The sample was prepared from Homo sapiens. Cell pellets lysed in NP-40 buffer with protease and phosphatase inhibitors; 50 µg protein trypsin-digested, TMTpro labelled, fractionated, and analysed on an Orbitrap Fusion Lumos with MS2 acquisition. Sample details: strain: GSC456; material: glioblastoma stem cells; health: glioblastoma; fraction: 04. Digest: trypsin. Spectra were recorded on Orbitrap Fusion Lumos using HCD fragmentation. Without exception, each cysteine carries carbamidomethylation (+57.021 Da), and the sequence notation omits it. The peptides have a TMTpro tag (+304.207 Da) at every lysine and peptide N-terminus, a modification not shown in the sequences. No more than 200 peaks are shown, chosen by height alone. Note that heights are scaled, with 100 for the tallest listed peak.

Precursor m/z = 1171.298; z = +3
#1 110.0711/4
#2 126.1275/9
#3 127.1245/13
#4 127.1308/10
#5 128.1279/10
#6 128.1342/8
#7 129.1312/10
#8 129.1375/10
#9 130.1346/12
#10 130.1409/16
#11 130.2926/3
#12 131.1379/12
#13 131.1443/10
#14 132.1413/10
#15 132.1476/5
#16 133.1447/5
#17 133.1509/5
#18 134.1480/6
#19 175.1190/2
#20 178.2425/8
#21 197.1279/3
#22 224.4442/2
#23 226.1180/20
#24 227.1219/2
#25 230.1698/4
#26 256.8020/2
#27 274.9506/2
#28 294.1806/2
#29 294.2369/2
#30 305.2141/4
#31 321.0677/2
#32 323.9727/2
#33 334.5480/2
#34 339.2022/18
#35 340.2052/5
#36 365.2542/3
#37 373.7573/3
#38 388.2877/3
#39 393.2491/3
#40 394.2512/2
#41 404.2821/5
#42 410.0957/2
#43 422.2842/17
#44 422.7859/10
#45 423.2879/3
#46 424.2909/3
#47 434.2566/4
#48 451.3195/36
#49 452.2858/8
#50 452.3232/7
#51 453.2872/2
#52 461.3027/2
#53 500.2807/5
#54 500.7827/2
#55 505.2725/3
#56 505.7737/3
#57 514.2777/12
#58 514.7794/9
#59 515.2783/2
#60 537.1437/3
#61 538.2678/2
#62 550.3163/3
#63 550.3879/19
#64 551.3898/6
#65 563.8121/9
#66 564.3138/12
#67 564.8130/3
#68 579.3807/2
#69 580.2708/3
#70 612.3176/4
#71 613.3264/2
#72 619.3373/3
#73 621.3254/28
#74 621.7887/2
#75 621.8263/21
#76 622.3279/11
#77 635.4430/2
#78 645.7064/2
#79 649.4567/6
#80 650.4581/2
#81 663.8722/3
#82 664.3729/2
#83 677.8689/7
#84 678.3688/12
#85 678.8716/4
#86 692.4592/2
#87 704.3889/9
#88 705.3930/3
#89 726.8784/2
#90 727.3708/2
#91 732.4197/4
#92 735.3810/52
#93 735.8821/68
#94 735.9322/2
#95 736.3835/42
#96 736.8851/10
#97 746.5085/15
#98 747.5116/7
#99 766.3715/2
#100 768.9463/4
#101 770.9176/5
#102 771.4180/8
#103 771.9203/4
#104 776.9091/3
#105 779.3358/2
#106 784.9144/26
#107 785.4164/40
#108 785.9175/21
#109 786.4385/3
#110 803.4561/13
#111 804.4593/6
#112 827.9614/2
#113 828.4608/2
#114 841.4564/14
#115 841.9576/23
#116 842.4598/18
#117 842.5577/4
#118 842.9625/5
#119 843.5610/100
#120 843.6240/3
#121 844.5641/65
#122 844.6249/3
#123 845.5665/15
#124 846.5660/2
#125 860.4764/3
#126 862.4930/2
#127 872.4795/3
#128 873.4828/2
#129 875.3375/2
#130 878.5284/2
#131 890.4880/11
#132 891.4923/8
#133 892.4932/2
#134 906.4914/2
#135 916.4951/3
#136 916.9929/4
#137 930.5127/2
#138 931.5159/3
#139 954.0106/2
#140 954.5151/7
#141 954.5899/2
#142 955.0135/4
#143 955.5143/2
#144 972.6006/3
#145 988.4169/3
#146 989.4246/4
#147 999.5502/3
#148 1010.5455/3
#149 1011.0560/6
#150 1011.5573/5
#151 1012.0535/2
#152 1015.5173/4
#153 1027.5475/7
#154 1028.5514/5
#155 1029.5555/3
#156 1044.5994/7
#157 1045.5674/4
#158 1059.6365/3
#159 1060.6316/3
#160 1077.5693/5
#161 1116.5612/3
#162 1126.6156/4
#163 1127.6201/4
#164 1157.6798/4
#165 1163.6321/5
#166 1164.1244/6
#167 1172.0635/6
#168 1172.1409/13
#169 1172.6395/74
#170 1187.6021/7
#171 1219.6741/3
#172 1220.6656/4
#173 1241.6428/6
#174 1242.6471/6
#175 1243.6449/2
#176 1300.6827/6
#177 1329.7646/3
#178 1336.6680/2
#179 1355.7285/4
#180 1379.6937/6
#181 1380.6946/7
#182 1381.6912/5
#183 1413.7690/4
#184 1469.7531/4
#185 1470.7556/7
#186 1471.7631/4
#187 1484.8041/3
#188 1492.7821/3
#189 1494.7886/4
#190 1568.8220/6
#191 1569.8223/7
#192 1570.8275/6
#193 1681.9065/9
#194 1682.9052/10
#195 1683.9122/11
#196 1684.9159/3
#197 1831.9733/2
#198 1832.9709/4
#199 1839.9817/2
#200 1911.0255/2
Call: VNGEVSHVDIDVLPQIICCSEPPVVK
Confidence: very strong, 99%
Share of listed intensity explained: 77%; Backbone bonds with an ion: 22 of 25; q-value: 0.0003; From protein: Band 4.1-like protein 2 (EPB41L2, O43491); Organism: Homo sapiens
Marked peaks:
843.5610,y5
735.8821,b11 2+ 13C
844.5641,y5 13C
735.3810,b11 2+
736.3835,b11 2+ 13C2
785.4164,b12 2+ 13C
451.3195,y1
621.3254,b9 2+
784.9144,b12 2+
841.9576,b13 2+ 13C
785.9175,b12 2+ 13C2
621.8263,b9 2+ 13C
226.1180,internal PQ
550.3879,y2
339.2022,internal LPQ
842.4598,b13 2+ 13C2
422.2842,y5 2+
130.1409,tag reporter
746.5085,y4
845.5665,y5 13C2
841.4564,b13 2+
803.4561,b5
127.1245,tag reporter
564.3138,b8 2+ 13C
514.2777,b7 2+
131.1379,tag reporter
130.1346,tag reporter
1683.9122,b13 13C2
890.4880,b6
622.3279,b9 2+ 13C2
129.1312,tag reporter
132.1413,tag reporter
128.1279,tag reporter
129.1375,tag reporter
127.1308,tag reporter
422.7859,y5 2+ 13C
1682.9052,b13 13C
131.1443,tag reporter
736.8851,b11 2+ 13C3
704.3889,b4
1681.9065,b13
126.1275,tag reporter
563.8121,b8 2+
514.7794,b7 2+ 13C
452.2858,internal LPQI
128.1342,tag reporter
891.4923,b6 13C
452.3232,y1 13C
1380.6946,y9 13C
747.5116,y4 13C
1569.8223,b12 13C
1027.5475,b7
677.8689,b10 2+
1470.7556,b11 13C
1570.8275,b12 13C2
1568.8220,b12
1241.6428,b9
134.1480,tag reporter
1242.6471,b9 13C
1379.6937,y9
551.3898,y2 13C
1011.0560,b16 2+ 13C
804.4593,b5 13C
649.4567,y3
1028.5514,b7 13C
340.2052,internal LPQ 13C
133.1447,tag reporter
404.2821,b1
132.1476,tag reporter
1381.6912,y9 13C2
133.1509,tag reporter
842.9625,b13 2+ 13C3
1011.5573,b16 2+ 13C2
1471.7631,b11 13C2
1469.7531,b11
110.0711,imm H
1127.6201,b8 13C
305.2141,intact tag
612.3176,b9-H2O 2+
1126.6156,b8
505.2725,b7-H2O 2+
1684.9159,b13 13C3
393.2491,internal PPVV
423.2879,y5 2+ 13C2
1060.6316,y7 13C
1010.5455,b16 2+
972.6006,y6
564.8130,b8 2+ 13C2
505.7737,b7-H2O 2+ 13C
197.1279,internal PV
1492.7821,y10
872.4795,b6-H2O
1219.6741,y8
705.3930,b4 13C
1029.5555,b7 13C2
1059.6365,y7
999.5502,a7
373.7573,y4 2+
537.1437,internal CCSE
1243.6449,b9 13C2
862.4930,a6
453.2872,internal LPQI 13C
515.2783,b7 2+ 13C2
227.1219,internal PQ 13C
650.4581,y3 13C
954.5899,y6-H2O
954.0106,b15 2+
1012.0535,b16 2+ 13C3
892.4932,b6 13C2
873.4828,b6-H2O 13C
846.5660,y5 13C3
294.1806,internal PPV
321.0677,internal CC
394.2512,internal PPVV 13C